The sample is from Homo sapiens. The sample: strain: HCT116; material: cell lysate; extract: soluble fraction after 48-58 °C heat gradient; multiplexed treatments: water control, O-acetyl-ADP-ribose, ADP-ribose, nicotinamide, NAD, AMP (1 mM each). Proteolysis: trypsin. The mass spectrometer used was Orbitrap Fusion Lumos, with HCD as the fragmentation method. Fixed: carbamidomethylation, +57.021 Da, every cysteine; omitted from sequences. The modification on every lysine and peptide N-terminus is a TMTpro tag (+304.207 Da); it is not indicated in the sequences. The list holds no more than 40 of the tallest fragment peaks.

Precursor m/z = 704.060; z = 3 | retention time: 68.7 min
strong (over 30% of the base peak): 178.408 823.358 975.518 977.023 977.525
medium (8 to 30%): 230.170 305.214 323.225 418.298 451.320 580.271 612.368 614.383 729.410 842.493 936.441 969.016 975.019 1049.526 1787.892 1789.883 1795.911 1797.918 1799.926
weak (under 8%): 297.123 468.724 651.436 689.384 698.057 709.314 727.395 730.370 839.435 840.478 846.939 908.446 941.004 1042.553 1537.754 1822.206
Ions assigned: nothing assigned
Top hit: no peptide assigned